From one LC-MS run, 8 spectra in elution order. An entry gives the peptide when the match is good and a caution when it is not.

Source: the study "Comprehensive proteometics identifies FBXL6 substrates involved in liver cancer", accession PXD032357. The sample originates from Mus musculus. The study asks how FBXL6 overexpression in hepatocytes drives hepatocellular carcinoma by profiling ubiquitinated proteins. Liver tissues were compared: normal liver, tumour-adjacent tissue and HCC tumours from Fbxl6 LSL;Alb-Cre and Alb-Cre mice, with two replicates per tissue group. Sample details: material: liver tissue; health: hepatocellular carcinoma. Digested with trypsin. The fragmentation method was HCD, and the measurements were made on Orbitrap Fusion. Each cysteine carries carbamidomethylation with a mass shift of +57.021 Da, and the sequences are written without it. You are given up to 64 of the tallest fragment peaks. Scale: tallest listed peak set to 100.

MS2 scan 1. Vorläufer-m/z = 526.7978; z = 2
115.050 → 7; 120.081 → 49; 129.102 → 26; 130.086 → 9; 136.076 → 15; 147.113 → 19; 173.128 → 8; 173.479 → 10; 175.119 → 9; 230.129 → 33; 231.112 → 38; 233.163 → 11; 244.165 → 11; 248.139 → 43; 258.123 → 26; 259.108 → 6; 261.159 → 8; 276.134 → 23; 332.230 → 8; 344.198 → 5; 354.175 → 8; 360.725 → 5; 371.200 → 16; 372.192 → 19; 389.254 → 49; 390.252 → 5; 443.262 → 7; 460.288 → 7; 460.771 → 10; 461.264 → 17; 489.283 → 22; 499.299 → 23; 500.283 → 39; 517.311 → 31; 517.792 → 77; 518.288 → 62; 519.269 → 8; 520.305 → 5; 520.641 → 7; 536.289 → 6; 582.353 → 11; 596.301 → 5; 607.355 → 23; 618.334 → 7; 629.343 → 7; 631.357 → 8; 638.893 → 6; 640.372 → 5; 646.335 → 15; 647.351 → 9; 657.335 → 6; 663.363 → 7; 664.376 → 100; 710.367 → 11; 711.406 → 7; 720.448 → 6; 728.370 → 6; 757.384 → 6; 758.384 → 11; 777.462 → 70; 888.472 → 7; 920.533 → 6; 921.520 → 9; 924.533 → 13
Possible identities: {"QFLFQK[GG]K": 0.99}
Formula: C50H77N13O12 | Source protein: SUMO-activating enzyme subunit 2 (Uba2, Q9Z1F9)
Interpreted peaks: 664.376 = y(4), 517.792 = precursor-H2O 2+, 777.462 = y(5), 518.288 = precursor-NH3 2+, 389.254 = y(2), 120.081 = imm(F), 248.139 = a(2), 500.283 = y(3)-NH3, 517.311 = y(3), 129.102 = y(1)-H2O, 258.123 = b(2)-H2O, 499.299 = y(3)-H2O, 276.134 = b(2), 372.192 = b(3)-NH3, 147.113 = y(1), 646.335 = b(5)-H2O, 924.533 = y(6), 233.163 = internal-FL-CO, 647.351 = y(4)-NH3, 130.086 = y(1)-NH3, 261.159 = internal-FL, 519.269 = b(4)-NH3, 631.357 = internal-LFQK[GG], 888.472 = b(6)-H2O, 259.108 = b(2)-NH3, 536.289 = b(4)

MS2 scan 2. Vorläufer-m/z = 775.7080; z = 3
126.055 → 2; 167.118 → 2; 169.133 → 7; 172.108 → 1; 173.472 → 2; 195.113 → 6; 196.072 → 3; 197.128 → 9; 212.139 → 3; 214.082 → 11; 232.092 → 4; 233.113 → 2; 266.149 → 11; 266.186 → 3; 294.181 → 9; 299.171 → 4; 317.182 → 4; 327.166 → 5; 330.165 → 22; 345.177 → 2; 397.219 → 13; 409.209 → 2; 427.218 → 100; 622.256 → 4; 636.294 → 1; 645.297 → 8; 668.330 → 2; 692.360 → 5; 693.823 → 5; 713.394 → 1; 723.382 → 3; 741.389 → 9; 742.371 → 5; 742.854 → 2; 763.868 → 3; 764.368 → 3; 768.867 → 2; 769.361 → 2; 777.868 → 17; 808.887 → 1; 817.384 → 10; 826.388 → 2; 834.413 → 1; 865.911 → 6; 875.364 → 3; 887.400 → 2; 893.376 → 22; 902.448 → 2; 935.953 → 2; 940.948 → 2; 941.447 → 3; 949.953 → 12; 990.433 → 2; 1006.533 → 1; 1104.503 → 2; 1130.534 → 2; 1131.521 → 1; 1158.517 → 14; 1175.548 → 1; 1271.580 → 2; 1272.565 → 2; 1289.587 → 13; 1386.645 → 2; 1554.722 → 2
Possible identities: {"GSSLPGK[GG]PSSPHSGQDPPAPPVD": 0.90}
Formula: C99H153N29O36 | Source protein: Small integral membrane protein 14 (Smim14, Q91VT8)
Interpreted peaks: 427.218 = y(4), 330.165 = y(3), 397.219 = internal-PGK[GG], 949.953 = b(19) 2+, 266.149 = internal-PPA, 214.082 = b(3)-H2O, 817.384 = b(16) 2+, 294.181 = internal-PPV, 197.128 = internal-PV, 741.389 = b(7), 169.133 = internal-PV-CO, 195.113 = internal-PP, 865.911 = b(17) 2+, 327.166 = b(4)-H2O, 692.360 = y(7), 622.256 = internal-PHSGQD, 317.182 = a(4), 232.092 = b(3), 941.447 = b(19)-NH3 2+, 723.382 = b(7)-H2O, 233.113 = y(2), 409.209 = y(4)-H2O, 940.948 = b(19)-H2O 2+, 167.118 = internal-PP-CO, 345.177 = b(4), 713.394 = a(7)

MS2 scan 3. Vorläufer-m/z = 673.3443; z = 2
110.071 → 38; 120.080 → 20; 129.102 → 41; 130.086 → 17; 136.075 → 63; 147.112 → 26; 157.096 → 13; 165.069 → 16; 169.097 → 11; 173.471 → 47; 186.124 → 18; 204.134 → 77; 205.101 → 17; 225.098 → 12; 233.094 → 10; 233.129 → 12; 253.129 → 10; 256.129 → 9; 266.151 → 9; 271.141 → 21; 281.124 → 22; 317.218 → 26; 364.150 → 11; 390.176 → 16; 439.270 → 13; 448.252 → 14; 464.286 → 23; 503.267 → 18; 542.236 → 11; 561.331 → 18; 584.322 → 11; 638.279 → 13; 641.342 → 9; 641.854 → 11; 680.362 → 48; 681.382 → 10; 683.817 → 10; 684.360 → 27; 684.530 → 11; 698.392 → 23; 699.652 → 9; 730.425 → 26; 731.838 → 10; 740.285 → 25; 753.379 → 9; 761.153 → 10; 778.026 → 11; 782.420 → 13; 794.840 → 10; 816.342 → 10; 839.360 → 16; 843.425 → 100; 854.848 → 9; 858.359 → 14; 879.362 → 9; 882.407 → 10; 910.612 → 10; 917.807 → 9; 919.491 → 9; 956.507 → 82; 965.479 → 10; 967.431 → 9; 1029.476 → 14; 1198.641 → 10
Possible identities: {"M[Oxidation]K[GG]LYSEFLGK": 0.99}
Formula: C61H96N14O18S
Interpreted peaks: 843.425 = y(7), 956.507 = y(8), 204.134 = y(2), 136.075 = imm(Y), 680.362 = y(6), 129.102 = y(1)-H2O, 147.112 = y(1), 317.218 = y(3), 464.286 = y(4), 120.080 = imm(F), 503.267 = b(3), 186.124 = y(2)-H2O, 130.086 = y(1)-NH3, 390.176 = b(2), 1029.476 = b(7), 364.150 = internal-SEF, 882.407 = b(6), 1198.641 = y(9), 641.342 = precursor-CH4SO 2+

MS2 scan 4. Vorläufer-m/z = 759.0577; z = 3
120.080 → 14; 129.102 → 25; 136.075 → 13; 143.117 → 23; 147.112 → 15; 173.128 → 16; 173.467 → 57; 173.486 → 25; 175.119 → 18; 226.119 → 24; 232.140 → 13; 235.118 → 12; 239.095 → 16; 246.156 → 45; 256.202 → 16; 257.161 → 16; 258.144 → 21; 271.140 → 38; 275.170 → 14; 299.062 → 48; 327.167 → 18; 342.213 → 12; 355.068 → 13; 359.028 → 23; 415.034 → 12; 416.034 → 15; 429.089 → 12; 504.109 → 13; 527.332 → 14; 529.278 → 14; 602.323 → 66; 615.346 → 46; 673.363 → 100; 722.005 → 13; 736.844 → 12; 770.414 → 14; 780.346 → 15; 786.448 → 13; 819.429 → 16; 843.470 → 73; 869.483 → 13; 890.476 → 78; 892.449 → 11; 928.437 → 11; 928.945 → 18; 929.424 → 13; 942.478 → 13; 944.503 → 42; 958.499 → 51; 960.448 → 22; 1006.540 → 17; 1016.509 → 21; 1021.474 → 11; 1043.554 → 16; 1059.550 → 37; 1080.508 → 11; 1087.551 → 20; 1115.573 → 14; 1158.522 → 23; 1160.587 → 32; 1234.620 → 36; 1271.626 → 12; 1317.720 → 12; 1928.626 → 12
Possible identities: {"KGVK[GG]YEAPQTTDGLAGALDAR": 0.75, "K[GG]GVKYEAPQTTDGLAGALDAR": 0.20}
Source protein: Target of Myb1 membrane trafficking protein (Tom1, O88746)
Interpreted peaks, assuming the first: 673.363 = y(7), 890.476 = b(7), 843.470 = y(9), 602.323 = y(6), 958.499 = y(10), 246.156 = y(2), 1059.550 = y(11), 1160.587 = y(12), 327.167 = internal-PQT, 175.119 = y(1), 819.429 = b(6), 1115.573 = b(9), 527.332 = b(4), 786.448 = y(8), 136.075 = imm(Y), 736.844 = b(13)-NH3 2+, 1271.626 = y(13)-NH3, 892.449 = b(17)-H2O 2+

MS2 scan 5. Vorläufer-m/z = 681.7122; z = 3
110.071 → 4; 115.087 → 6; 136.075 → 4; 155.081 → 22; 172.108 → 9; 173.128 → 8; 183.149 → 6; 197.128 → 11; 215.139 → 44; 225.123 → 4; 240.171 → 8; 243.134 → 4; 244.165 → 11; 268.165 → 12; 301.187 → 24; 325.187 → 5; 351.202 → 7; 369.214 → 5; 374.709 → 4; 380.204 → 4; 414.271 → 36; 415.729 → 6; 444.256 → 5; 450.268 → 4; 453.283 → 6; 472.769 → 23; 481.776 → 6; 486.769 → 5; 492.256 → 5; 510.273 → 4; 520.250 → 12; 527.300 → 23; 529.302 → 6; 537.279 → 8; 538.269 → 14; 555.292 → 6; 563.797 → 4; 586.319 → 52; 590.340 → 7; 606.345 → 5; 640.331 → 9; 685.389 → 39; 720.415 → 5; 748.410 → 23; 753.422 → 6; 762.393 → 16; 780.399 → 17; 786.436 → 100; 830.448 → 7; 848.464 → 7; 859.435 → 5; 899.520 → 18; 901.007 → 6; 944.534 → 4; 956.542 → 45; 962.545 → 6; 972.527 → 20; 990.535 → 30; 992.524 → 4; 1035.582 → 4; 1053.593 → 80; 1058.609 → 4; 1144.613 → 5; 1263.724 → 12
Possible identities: {"EIGTHK[GG]PLPGITVGDIGPK": 0.99}
Formula: C91H151N25O28
Interpreted peaks: 786.436 = y(8), 1053.593 = y(11), 586.319 = y(6), 956.542 = y(10), 215.139 = a(2), 685.389 = y(7), 414.271 = y(4), 990.535 = b(8), 301.187 = y(3), 527.300 = y(11) 2+, 155.081 = internal-PG, 972.527 = b(8)-H2O, 899.520 = y(9), 780.399 = b(6), 762.393 = b(6)-H2O, 538.269 = internal-GTHK[GG], 268.165 = internal-LPG, 520.250 = b(5)-H2O, 1263.724 = y(13), 244.165 = y(2), 590.340 = internal-HK[GG]PL, 453.283 = internal-K[GG]PL, 901.007 = y(17) 2+, 529.302 = y(5), 962.545 = a(8), 1144.613 = b(10), 486.769 = b(8)-H2O 2+, 369.214 = internal-PGIT, 859.435 = b(7)-H2O, 1035.582 = y(11)-H2O, 380.204 = internal-HK[GG], 450.268 = y(9) 2+, 225.123 = b(2)-H2O, 243.134 = b(2), 110.071 = imm(H)

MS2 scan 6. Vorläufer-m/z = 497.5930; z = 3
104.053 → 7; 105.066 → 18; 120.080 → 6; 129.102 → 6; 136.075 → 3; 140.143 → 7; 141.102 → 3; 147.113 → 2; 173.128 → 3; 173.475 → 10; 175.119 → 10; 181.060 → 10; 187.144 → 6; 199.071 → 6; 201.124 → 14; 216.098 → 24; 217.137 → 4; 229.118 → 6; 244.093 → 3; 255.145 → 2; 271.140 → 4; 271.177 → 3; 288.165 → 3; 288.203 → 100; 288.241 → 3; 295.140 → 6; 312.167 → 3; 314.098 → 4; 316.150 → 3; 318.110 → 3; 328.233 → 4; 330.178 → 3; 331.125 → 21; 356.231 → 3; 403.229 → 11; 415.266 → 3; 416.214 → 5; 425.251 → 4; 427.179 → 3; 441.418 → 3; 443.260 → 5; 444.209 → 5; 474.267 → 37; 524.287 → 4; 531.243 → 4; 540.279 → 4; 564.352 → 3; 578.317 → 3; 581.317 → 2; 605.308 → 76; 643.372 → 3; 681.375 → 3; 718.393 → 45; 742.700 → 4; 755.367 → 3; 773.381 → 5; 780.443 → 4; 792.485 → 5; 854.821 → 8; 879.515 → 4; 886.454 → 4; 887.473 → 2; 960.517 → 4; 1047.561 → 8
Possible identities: {"SQDLSK[GG]IMADIR": 0.99}
Formula: C61H107N19O22S | Source protein: Keratin, type I cytoskeletal 18 (Krt18, P05784)
Interpreted peaks: 288.203 = y(2), 605.308 = y(5), 718.393 = y(6), 474.267 = y(4), 216.098 = b(2), 331.125 = b(3), 201.124 = internal-LS, 403.229 = y(3), 175.119 = y(1), 1047.561 = y(8), 104.053 = imm(M), 229.118 = internal-DL, 199.071 = b(2)-NH3, 773.381 = b(6), 444.209 = b(4), 443.260 = internal-LSK[GG], 416.214 = a(4), 531.243 = b(5), 314.098 = b(3)-NH3, 328.233 = internal-K[GG]I-CO, 425.251 = internal-LSK[GG]-H2O, 524.287 = y(8) 2+, 330.178 = internal-SK[GG], 755.367 = b(6)-H2O, 316.150 = internal-DLS, 173.128 = internal-LS-CO, 312.167 = internal-SK[GG]-H2O, 271.177 = y(2)-NH3, 427.179 = b(4)-NH3, 318.110 = internal-MAD, 244.093 = internal-QD, 356.231 = internal-K[GG]I

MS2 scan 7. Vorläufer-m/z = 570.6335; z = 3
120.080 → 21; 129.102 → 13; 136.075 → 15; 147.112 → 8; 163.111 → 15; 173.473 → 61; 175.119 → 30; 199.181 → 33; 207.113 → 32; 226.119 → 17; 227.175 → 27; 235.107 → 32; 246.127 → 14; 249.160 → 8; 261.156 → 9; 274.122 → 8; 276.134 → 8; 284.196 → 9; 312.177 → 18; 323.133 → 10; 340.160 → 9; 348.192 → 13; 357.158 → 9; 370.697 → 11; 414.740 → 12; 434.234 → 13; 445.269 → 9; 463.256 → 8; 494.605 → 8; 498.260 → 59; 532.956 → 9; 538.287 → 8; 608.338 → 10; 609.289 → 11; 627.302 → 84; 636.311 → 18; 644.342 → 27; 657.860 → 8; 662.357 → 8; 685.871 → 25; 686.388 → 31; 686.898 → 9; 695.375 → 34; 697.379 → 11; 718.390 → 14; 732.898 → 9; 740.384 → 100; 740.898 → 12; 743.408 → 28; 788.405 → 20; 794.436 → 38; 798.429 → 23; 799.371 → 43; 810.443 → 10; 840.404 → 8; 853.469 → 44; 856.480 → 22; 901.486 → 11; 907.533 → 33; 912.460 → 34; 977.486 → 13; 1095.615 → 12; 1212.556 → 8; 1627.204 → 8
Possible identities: {"NPQFQK[GG]LLEWHR": 0.99}
Formula: C78H116N24O20
Interpreted peaks: 740.384 = y(5), 627.302 = y(4), 498.260 = y(3), 853.469 = y(6), 175.119 = y(1), 685.871 = y(9) 2+, 798.429 = y(11) 2+, 120.080 = imm(F), 312.177 = y(2), 740.898 = y(10)-H2O 2+, 1095.615 = y(7), 609.289 = y(4)-H2O, 370.697 = y(5) 2+, 323.133 = b(3)-NH3, 340.160 = b(3), 840.404 = b(6)-NH3

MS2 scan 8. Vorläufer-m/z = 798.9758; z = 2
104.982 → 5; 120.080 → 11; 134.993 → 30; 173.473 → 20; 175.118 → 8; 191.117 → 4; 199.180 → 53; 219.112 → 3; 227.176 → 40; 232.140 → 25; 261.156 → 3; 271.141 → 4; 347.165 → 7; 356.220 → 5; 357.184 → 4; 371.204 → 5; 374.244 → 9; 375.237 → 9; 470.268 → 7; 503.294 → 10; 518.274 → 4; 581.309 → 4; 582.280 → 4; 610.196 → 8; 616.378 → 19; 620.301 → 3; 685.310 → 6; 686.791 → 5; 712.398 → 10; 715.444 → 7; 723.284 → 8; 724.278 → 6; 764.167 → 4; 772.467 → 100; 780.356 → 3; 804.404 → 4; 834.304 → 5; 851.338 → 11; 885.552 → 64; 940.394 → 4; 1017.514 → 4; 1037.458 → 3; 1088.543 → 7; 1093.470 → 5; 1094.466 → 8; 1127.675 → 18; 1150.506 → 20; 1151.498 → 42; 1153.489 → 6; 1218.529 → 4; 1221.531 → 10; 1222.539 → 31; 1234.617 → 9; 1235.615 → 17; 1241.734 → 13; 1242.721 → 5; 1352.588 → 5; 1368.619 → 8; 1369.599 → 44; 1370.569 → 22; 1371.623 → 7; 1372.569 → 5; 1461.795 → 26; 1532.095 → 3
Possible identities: {"LLENK[GG]IGVLQSLR": 0.99}
Formula: C70H125N21O21 | Source protein: Tryptophan 2,3-dioxygenase (Tdo2, P48776)
Interpreted peaks: 772.467 = y(7), 885.552 = y(8), 199.180 = a(2), 227.176 = b(2), 616.378 = y(5), 1241.734 = y(10), 712.398 = b(5), 503.294 = y(4), 375.237 = y(3), 175.118 = y(1), 715.444 = y(6), 356.220 = b(3)